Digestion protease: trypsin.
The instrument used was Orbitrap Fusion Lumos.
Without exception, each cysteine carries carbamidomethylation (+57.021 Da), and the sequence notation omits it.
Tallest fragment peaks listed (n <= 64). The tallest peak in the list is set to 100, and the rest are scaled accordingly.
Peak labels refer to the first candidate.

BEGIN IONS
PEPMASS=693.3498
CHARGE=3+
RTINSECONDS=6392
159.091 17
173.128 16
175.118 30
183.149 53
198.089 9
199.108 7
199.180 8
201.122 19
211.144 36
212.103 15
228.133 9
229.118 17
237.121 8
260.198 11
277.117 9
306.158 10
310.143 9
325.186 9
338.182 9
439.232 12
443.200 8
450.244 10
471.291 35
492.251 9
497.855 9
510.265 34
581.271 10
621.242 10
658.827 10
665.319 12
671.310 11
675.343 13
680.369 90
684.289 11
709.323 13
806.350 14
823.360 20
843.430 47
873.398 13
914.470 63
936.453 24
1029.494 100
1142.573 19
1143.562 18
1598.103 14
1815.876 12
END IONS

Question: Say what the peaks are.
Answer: y1 175.118 | y2 338.182 | y3 439.232 | y4 510.265 | y6 680.369 | y7 843.430 | y8 914.470 | y9 1029.494 | y10 1142.573 | b5 581.271 | b6 709.323 | b7 823.360 | b8 936.453 | y4-H2O 492.251 | b7-NH3 806.350 | internal-ID-CO 201.122 | internal-NL 228.133 | internal-ID 229.118

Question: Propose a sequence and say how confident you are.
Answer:
* FTQGFQNLIDAYGIATYR - 0.99

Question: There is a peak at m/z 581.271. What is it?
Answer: The m/z 581.271 peak is b5, meaning the first 5 residues (FTQGF), charge 1+.

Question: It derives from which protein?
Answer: V-type proton ATPase subunit a (g.28454, A0A1B6FW59, Cuerna arida), residues 352 to 369 (shared; other genes: 3).

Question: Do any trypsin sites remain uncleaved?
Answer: It has none.

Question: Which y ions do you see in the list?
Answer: y1, y2, y3, y4, y6, y7, y8, y9 and y10.